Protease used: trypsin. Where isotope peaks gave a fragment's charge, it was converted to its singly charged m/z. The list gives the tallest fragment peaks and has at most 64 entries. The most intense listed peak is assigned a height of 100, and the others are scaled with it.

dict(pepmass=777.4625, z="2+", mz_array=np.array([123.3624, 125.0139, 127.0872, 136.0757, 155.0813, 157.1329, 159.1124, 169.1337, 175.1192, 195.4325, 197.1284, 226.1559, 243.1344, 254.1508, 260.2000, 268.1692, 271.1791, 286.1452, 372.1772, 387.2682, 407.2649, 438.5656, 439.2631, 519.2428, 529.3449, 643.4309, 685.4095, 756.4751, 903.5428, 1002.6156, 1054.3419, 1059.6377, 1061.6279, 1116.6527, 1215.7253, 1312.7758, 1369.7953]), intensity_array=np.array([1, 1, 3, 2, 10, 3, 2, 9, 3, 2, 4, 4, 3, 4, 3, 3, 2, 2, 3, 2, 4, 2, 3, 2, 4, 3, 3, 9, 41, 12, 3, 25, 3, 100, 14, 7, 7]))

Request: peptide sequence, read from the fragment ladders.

Precursor m/z 777.4625 at 2+ works out to 1552.910 Da neutral mass.

y series | from C-terminus | start H2O + H+ (19.018):
y1 175.1192: +156.1014 = R
y3 387.2682: +212.1490 = possibly L/I + V (order not shown)
y5 529.3449: +142.0767 = possibly A + A
y7 756.4751: +227.1302 = possibly A + R, or L/I + N, or Q + V (order not shown)
y8 903.5428: +147.0677 = F
y9 1002.6156: +99.0728 = V
y10 1059.6377: +57.0221 = G
y11 1116.6527: +57.0150 = G
y12 1215.7253: +99.0726 = V
y13 1312.7758: +97.0505 = P
y14 1369.7953: +57.0195 = G
From the end of the y ladder to the whole peptide (MH+): 184.12 = possibly A + L/I (order not shown)

So far the sequence reads [184.12 Da]GPVGGVF[227.1302 Da][142.0767 Da][212.1490 Da]R, with masses in place of the unread parts.

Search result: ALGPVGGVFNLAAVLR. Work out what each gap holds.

184.12: AL, 184.121 by calculation
227.1302: NL, 227.127 by calculation
142.0767: AA, 142.074 by calculation
212.1490: VL, 212.152 by calculation
The peptide's calculated mass is 1552.909 Da.

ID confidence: 99%
Matched peaks: int GP-CO at 127.0872; int GP at 155.0813; a(2) at 157.1329; int PV-CO at 169.1337; y(1) at 175.1192; int PV at 197.1284; int GPV at 254.1508; y(2)-NH3 at 271.1791; y(3) at 387.2682; y(5) at 529.3449; y(14)++ at 685.4095; y(7) at 756.4751; y(8) at 903.5428; y(9) at 1002.6156; y(10) at 1059.6377; y(11) at 1116.6527; y(12) at 1215.7253; y(13) at 1312.7758; y(14) at 1369.7953